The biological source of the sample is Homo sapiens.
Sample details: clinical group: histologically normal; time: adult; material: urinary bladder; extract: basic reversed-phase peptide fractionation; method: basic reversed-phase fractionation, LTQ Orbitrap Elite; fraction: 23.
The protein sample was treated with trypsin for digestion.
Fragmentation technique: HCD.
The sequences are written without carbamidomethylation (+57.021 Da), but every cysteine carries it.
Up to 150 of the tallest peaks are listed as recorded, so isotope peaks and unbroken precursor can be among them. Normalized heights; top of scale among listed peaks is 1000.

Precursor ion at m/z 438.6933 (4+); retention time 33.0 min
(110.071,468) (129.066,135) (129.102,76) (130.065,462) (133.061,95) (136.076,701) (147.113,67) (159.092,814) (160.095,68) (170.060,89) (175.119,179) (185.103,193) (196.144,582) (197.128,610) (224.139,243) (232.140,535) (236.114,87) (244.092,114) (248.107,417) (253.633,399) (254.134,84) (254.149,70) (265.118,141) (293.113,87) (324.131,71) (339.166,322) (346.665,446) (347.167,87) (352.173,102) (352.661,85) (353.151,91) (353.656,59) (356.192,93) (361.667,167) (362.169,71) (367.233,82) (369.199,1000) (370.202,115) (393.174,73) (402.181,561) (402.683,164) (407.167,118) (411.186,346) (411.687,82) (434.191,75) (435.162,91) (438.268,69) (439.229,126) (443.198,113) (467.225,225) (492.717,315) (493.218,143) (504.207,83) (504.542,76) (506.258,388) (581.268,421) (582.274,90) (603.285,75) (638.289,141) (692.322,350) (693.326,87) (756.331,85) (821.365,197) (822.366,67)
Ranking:
  (-17.03)-QIDQNWYEGEHHGR	99%
Mods: cyclisation to pyroglutamate on the N-terminus
Elemental formula: C76H102N24O25
Calculated monoisotopic mass: 1750.7448 Da
Precursor mass error: -0.4 ppm
Matched intensity: 64%
From protein: Sorbin and SH3 domain-containing protein 1 (SORBS1, Q9BX66)
Residues: 825-838
Neutral mass: 1750.744 Da
Labelled peaks:
imm H: 110.071
imm Y: 136.076
imm W: 159.092
imm W 13C: 160.095
y(1)+: 175.119
y(3)++: 185.103
a(2)+: 197.128
y(2)+: 232.140
DQ internal: 244.092
y(4)++: 253.633
y(4)++ 13C: 254.134
YE-CO internal: 265.118
YE internal: 293.113
GEH internal: 324.131
y(6)++: 346.665
y(6)++ 13C: 347.167
y(3)-NH3+: 352.173
y(3)+: 369.199
y(3)+ 13C: 370.202
y(7)-H2O++: 402.181
y(7)-H2O++ 13C: 402.683
y(7)++: 411.186
y(7)++ 13C: 411.687
precursor-H2O++++: 434.191
y(8)++: 492.717
y(8)++ 13C: 493.218
y(4)+: 506.258
y(6)+: 692.322
y(6)+ 13C: 693.326
y(7)+: 821.365
y(7)+ 13C: 822.366